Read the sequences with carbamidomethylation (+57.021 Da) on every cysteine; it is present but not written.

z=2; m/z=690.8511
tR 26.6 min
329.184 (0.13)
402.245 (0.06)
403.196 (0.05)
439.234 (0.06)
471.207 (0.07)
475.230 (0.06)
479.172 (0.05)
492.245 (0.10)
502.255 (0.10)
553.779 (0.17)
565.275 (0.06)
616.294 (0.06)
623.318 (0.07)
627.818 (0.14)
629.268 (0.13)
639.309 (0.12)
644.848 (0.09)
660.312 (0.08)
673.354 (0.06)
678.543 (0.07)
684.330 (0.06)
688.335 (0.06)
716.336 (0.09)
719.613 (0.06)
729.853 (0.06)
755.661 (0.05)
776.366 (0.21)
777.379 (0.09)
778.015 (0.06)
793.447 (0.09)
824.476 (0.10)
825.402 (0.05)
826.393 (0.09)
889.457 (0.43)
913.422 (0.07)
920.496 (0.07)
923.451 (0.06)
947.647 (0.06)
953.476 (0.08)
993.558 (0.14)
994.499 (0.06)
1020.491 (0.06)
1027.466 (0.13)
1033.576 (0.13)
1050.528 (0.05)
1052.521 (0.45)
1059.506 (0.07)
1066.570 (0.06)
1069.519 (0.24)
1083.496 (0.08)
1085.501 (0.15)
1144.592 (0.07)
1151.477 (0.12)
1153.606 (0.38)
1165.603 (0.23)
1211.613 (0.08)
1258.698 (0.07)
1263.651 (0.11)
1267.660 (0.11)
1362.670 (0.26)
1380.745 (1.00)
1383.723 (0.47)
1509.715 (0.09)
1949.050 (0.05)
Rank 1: NTLYLQMN(deam)NLR (favoured); NTLYLQ(deam)MNNLR (outside chance)
The peaks do not settle the modification site.
Source protein: Probable non-functional immunoglobulin heavy variable 3-38 (IGHV3-38, A0A0C4DH36)
Fragment ions (top candidate):
329.184 (0.13) (b3)
402.245 (0.06) (y3)
403.196 (0.05) (?)
439.234 (0.06) (?)
471.207 (0.07) (?)
475.230 (0.06) (?)
479.172 (0.05) (?)
492.245 (0.10) (b4)
502.255 (0.10) (?)
553.779 (0.17) (?)
565.275 (0.06) (?)
616.294 (0.06) (?)
623.318 (0.07) (?)
627.818 (0.14) (?)
629.268 (0.13) (?)
639.309 (0.12) (?)
644.848 (0.09) (?)
660.312 (0.08) (?)
673.354 (0.06) (?)
678.543 (0.07) (?)
684.330 (0.06) (?)
688.335 (0.06) (?)
716.336 (0.09) (?)
719.613 (0.06) (?)
729.853 (0.06) (?)
755.661 (0.05) (?)
776.366 (0.21) (y6)
777.379 (0.09) (?)
778.015 (0.06) (?)
793.447 (0.09) (?)
824.476 (0.10) (?)
825.402 (0.05) (?)
826.393 (0.09) (?)
889.457 (0.43) (y7)
913.422 (0.07) (?)
920.496 (0.07) (?)
923.451 (0.06) (?)
947.647 (0.06) (?)
953.476 (0.08) (?)
993.558 (0.14) (?)
994.499 (0.06) (?)
1020.491 (0.06) (?)
1027.466 (0.13) (?)
1033.576 (0.13) (?)
1050.528 (0.05) (?)
1052.521 (0.45) (y8)
1059.506 (0.07) (?)
1066.570 (0.06) (?)
1069.519 (0.24) (?)
1083.496 (0.08) (?)
1085.501 (0.15) (?)
1144.592 (0.07) (?)
1151.477 (0.12) (?)
1153.606 (0.38) (?)
1165.603 (0.23) (y9)
1211.613 (0.08) (?)
1258.698 (0.07) (?)
1263.651 (0.11) (?)
1267.660 (0.11) (?)
1362.670 (0.26) (?)
1380.745 (1.00) (?)
1383.723 (0.47) (?)
1509.715 (0.09) (?)
1949.050 (0.05) (?)

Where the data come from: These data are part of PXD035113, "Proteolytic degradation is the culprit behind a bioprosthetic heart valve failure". Sample species: Homo sapiens. The proteins had been digested by trypsin. Measured on maXis.